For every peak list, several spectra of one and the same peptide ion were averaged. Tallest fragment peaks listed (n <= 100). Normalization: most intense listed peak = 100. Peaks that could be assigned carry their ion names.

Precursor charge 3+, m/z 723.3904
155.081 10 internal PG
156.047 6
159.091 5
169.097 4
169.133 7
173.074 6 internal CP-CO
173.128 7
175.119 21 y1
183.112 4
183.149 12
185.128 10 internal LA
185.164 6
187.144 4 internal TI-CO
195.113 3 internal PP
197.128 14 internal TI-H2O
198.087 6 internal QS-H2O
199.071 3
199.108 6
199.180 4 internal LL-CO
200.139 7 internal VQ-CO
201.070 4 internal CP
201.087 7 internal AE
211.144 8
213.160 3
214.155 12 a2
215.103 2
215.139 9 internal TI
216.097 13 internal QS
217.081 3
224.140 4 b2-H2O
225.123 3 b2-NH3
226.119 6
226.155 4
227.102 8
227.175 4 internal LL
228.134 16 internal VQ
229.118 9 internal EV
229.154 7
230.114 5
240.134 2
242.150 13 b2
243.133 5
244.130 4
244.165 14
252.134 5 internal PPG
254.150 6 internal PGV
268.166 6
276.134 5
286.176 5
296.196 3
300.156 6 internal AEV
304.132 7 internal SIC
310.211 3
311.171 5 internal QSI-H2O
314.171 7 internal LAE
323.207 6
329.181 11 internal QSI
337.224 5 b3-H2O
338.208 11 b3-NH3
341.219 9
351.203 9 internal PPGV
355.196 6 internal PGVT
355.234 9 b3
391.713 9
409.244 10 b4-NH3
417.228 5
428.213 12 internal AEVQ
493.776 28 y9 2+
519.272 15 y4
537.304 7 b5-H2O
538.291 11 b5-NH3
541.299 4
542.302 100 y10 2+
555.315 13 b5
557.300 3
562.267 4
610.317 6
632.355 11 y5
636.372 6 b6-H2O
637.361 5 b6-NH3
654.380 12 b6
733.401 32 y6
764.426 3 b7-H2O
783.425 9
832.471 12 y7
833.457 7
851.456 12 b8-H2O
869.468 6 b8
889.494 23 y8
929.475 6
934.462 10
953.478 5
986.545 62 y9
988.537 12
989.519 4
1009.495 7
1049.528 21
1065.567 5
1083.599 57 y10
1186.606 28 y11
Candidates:
1) QLLAEVQSICPPGVTIMNVR [99%]
Bonds covered: 14 of 19
Protein match: UTP--glucose-1-phosphate uridylyltransferase (galF, P0AAB6)
Protein positions: 84-103
Stretches of unproven order: Q1-L2, A4-E5, Q7-S8, M17-V19

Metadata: organism=Escherichia coli. The experiment used HCD for fragmentation.